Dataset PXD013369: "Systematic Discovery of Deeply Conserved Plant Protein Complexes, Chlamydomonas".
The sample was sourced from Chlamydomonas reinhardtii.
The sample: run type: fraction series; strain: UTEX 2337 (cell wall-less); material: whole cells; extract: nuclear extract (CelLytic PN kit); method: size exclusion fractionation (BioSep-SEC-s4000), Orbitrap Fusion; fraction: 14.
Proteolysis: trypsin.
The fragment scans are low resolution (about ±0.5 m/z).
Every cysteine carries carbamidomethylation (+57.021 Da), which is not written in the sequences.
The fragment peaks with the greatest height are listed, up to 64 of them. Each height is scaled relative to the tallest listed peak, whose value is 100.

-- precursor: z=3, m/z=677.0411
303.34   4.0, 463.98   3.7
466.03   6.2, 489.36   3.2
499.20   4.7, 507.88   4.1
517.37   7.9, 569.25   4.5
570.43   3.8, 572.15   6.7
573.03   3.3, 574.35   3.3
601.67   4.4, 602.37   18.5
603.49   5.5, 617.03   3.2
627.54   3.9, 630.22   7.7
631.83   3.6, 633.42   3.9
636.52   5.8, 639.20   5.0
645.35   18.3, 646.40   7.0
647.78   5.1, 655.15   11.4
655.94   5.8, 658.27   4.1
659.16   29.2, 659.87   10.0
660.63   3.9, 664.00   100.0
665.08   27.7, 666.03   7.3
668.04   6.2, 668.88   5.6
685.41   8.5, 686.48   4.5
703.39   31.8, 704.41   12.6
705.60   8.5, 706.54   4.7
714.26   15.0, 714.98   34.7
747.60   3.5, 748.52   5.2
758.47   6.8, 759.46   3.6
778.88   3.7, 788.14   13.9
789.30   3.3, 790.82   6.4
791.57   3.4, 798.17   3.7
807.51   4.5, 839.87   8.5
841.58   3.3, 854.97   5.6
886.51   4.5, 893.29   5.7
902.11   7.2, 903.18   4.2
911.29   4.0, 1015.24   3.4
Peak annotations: 507.88 = y8++, 517.37 = y4, 602.37 = b5, 603.49 = b5 isotope, 645.35 = y5, 646.40 = y5 isotope, 664.00 = y11++, 685.41 = b6-H2O, 686.48 = b6-H2O isotope, 703.39 = b6, 704.41 = b6 isotope, 714.26 = y12++, 758.47 = y6, 759.46 = y6 isotope, 788.14 = y13++, 886.51 = y7, 902.11 = y15++
Call: LLDLFTPSQQQIQTLQR 0.99
Modifications: none
Formula: C90H149N25O28
Theoretical neutral mass: 2028.1004 Da
Mass error: +0.5 ppm
Bond coverage: 9 of 16
From protein: Small ribosomal subunit protein uS7 domain-containing protein (CHLRE_14g618700v5, A0A2K3CXT8)
Protein positions: 123-139
Stretches of unproven order: D3-L4, P7-Q9, T14-R17